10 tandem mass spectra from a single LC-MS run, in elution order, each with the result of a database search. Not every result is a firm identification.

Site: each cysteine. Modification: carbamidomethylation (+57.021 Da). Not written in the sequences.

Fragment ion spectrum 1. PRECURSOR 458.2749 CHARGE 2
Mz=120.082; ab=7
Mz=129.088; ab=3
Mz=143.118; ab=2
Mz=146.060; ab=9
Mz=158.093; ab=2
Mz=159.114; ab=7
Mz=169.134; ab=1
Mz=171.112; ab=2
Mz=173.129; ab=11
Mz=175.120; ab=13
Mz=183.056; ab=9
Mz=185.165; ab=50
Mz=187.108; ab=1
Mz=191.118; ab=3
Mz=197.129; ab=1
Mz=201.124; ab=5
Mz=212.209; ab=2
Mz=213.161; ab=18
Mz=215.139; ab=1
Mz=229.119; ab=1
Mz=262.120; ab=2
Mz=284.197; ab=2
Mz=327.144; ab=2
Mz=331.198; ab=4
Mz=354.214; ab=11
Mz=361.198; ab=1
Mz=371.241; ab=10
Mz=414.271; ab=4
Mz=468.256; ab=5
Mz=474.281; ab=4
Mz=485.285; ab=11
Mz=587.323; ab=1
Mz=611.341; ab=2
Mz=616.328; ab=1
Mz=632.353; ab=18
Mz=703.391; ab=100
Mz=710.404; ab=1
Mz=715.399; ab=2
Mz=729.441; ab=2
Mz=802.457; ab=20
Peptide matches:
1. IVAFNPVR, probability 99%
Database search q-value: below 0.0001; Protein: Oxidoreductase, molybdopterin-binding, hypothetical (BruAb2_0314, Q579D7)
Fragment matches: F immonium = 120.082; VA-CO internal = 143.118; y1-NH3 = 158.093; PV-CO internal = 169.134; VA internal = 171.112; y1 = 175.120; a2 = 185.165; PV internal = 197.129; b2 = 213.161; FN internal = 262.120; b3 = 284.197; y3-NH3 = 354.214; y3 = 371.241; y4-NH3 = 468.256; y4 = 485.285; y5 = 632.353; y6 = 703.391; y7 = 802.457

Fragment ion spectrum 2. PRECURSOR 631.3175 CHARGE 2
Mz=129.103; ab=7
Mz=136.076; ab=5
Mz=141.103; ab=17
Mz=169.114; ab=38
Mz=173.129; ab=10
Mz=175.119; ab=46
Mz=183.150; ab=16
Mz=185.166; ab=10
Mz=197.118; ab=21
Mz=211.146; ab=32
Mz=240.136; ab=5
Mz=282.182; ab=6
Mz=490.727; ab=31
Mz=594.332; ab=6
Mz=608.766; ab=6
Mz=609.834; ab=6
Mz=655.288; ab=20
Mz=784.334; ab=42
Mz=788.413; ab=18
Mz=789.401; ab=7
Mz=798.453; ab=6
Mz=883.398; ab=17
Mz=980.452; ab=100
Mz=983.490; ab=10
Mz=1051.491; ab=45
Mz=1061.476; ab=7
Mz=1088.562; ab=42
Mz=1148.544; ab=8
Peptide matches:
1. LPAPVEGYMER, probability 99%
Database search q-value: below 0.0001; Protein: Luciferase-like monooxygenase (BruAb1_1093, Q57D50)
Fragment matches: Y immonium = 136.076; y1 = 175.119; a2 = 183.150; b2 = 211.146; b3 = 282.182; y8 2+ = 490.727; y5 = 655.288; y6 = 784.334; y7 = 883.398; y8 = 980.452; y9 = 1051.491; y10 = 1148.544

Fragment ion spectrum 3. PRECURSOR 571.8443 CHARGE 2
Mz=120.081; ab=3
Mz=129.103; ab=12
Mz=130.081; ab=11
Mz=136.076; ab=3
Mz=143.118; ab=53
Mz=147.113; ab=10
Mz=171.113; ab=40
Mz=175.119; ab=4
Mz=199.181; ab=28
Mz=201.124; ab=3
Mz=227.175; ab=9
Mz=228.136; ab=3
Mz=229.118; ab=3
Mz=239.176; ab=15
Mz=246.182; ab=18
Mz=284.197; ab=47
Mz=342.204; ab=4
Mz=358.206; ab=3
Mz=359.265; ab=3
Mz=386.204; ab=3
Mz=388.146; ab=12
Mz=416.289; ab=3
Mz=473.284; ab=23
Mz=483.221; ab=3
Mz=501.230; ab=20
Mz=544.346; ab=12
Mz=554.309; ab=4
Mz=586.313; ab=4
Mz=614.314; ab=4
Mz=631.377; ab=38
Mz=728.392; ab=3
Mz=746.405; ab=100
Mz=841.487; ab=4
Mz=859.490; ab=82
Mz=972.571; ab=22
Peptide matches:
1. GLLLDSAGGIVK, probability 99%
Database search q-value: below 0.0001; Protein: Nucleotidyltransferase family protein (BruAb1_2076, Q57AF9)
Fragment matches: y1-H2O = 129.103; a2 = 143.118; y1 = 147.113; b2 = 171.113; LL-CO internal = 199.181; LD-CO internal = 201.124; LL internal = 227.175; GGI internal = 228.136; LD internal = 229.118; y2 = 246.182; b3 = 284.197; LLD internal = 342.204; y3 = 359.265; y4 = 416.289; y6 = 544.346; y7 = 631.377; y8-H2O = 728.392; y8 = 746.405; y9 = 859.490; y10 = 972.571

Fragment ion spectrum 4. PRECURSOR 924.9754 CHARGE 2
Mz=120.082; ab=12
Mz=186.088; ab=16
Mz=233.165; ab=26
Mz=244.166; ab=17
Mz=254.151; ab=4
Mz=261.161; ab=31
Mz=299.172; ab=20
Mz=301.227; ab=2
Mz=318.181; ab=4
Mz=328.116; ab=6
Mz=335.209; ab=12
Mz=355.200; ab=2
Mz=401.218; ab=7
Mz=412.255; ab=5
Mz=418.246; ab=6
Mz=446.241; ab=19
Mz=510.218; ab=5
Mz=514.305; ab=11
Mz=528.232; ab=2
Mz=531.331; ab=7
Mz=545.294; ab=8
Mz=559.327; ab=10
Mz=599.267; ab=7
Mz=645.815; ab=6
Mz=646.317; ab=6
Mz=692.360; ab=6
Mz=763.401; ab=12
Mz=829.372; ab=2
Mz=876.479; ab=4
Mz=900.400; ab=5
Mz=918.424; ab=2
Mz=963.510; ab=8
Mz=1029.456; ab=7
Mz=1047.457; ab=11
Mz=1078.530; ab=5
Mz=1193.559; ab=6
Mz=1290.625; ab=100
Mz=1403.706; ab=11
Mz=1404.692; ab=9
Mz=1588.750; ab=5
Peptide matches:
1. FLGQLPDDSIAFTAEPK, probability 99%
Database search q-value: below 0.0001; Protein: DNA ligase (ligA, Q57C89)
Fragment matches: F immonium = 120.082; GQ internal = 186.088; a2 = 233.165; y2 = 244.166; b2 = 261.161; LGQ internal = 299.172; b3 = 318.181; PDD internal = 328.116; y3-H2O = 355.200; LGQL internal = 412.255; a4 = 418.246; b4 = 446.241; PDDSI internal = 528.232; a5 = 531.331; y5 = 545.294; b5 = 559.327; PDDSIA internal = 599.267; y12 2+ = 645.815; y12 2+ isotope = 646.317; y6 = 692.360; y7 = 763.401; y8 = 876.479; y9 = 963.510; y10 = 1078.530; y11 = 1193.559; y12 = 1290.625; y13 = 1403.706; b15-NH3 = 1588.750

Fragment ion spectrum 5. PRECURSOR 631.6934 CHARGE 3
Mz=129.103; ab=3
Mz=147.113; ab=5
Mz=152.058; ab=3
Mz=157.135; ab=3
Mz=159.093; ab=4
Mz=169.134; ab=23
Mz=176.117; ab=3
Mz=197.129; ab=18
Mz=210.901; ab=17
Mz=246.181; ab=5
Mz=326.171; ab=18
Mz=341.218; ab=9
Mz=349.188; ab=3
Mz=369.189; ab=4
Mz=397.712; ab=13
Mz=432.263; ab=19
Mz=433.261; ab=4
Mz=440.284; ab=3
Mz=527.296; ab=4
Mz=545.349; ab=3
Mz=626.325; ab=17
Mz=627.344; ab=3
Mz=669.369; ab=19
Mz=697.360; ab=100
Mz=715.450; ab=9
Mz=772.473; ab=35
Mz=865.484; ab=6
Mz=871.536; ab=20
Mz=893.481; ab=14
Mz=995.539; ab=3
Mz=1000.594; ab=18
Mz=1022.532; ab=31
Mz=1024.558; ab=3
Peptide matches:
1. RPDGSLAPVEVGGLIWVK, probability 99%
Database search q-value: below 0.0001; Protein: Hypothetical lipoprotein (BruAb1_1361, Q57CE2)
Fragment matches: y1-H2O = 129.103; y1 = 147.113; W immonium = 159.093; PV-CO internal = 169.134; PV internal = 197.129; y2 = 246.181; PVE internal = 326.171; GGLI internal = 341.218; b7 2+ = 349.188; b3 = 369.189; b8 2+ = 397.712; y3 = 432.263; y4 = 545.349; b6 = 626.325; a7 = 669.369; b7 = 697.360; y6 = 715.450; y7 = 772.473; b17-NH3 2+ = 865.484; y8 = 871.536; b9 = 893.481; y9 = 1000.594; b10 = 1022.532

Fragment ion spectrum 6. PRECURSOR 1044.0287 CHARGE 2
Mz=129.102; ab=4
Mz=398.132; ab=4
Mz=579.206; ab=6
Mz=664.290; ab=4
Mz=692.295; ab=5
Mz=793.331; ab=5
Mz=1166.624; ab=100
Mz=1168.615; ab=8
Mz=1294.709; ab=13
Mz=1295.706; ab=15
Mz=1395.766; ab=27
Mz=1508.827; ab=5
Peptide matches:
1. AGGDDYLTKPYAFSELLAR, probability 60%
Fragment matches: b5-H2O = 398.132; b6 = 579.206; b7 = 692.295; b8 = 793.331; y10 = 1166.624; y11 = 1294.709; y11 isotope = 1295.706; y12 = 1395.766; y13 = 1508.827

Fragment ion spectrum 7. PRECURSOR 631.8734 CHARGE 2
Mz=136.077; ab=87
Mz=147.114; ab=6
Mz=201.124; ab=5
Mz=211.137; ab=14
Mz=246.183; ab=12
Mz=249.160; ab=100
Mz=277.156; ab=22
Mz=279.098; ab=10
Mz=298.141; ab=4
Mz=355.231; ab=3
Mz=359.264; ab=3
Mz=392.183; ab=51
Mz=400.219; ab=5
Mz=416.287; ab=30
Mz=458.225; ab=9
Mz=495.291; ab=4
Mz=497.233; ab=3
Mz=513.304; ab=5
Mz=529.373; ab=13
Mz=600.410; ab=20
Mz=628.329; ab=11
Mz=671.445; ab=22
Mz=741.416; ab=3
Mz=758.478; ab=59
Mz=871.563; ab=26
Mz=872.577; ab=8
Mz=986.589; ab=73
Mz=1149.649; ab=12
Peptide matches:
1. LYDLSAAIGLVK, probability 99%
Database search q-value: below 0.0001; Protein: Large ribosomal subunit protein uL1 (rplA, Q57CP5)
Fragment matches: Y immonium = 136.077; y1 = 147.114; LS internal = 201.124; y2 = 246.183; a2 = 249.160; b2 = 277.156; YD internal = 279.098; y3 = 359.264; b3 = 392.183; y4 = 416.287; y5 = 529.373; y6 = 600.410; y7 = 671.445; y8 = 758.478; y9 = 871.563; y10 = 986.589; y11 = 1149.649

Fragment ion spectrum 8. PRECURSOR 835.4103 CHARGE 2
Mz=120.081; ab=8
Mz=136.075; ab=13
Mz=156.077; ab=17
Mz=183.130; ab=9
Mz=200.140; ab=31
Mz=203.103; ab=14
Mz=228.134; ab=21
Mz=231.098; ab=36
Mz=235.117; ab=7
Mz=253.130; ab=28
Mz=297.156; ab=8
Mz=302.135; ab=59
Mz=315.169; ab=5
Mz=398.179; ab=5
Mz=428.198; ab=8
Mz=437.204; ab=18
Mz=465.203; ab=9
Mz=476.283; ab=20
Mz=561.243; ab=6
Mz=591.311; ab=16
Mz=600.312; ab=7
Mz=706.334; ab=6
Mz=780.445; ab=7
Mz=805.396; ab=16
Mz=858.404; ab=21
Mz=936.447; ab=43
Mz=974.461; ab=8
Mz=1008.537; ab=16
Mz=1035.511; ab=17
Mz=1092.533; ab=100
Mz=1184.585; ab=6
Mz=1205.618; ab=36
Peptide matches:
1. TEAYIGVMVDDLTSR, probability 99%
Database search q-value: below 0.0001; Protein: tRNA uridine 5-carboxymethylaminomethyl modification enzyme MnmG (mnmG, Q57AJ7)
Fragment matches: Y immonium = 136.075; a2 = 203.103; b2 = 231.098; b3 = 302.135; a4 = 437.204; b4 = 465.203; y4 = 476.283; y5 = 591.311; y6 = 706.334; y7 = 805.396; y8 = 936.447; y9 = 1035.511; y10 = 1092.533; y11 = 1205.618

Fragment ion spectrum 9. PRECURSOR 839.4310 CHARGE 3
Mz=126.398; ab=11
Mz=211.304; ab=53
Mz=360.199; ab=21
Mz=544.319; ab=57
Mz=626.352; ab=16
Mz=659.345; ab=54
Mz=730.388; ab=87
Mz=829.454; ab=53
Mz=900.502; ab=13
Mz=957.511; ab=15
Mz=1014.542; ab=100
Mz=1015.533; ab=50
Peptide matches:
1. GSAPTLVFDEIDTGVGGAVADAIGQR, probability 90%
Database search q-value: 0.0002; Protein: DNA repair protein RecN (recN, Q57C88)
Fragment matches: y3 = 360.199; y5 = 544.319; b7 = 626.352; y6 = 659.345; y7 = 730.388; y8 = 829.454; y9 = 900.502; y10 = 957.511; y11 = 1014.542

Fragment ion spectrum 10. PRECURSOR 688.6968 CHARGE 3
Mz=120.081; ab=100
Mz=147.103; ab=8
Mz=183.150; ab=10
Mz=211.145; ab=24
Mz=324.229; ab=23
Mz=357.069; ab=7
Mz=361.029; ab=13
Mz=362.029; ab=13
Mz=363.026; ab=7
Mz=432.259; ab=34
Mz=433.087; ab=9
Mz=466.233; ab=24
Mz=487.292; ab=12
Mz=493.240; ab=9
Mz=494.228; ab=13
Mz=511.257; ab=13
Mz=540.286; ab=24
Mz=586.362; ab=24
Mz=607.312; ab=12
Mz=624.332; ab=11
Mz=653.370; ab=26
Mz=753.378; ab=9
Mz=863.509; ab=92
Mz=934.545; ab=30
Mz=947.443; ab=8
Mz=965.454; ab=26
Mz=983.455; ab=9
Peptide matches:
1. QEGPVLEETFAPILYVMK, probability 90%
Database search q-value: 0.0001; Protein: aldehyde dehydrogenase (NAD(+)) (BruAb2_0325, Q579C7)
Fragment matches: F immonium = 120.081; PI-CO internal = 183.150; PI internal = 211.145; PIL internal = 324.229; y7 2+ = 432.259; PILY internal = 487.292; b5-H2O = 493.240; b5-NH3 = 494.228; b5 = 511.257; y4 = 540.286; PILYV internal = 586.362; b6-NH3 = 607.312; b6 = 624.332; y5 = 653.370; b7 = 753.378; y7 = 863.509; y8 = 934.545; b9-H2O = 965.454

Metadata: The sample material stems from Brucella abortus. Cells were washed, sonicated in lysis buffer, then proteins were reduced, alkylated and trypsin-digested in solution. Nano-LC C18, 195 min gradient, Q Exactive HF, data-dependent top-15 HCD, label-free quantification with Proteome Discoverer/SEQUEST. The sample: strain: 104-M; material: cells. Proteolysis was carried out with trypsin.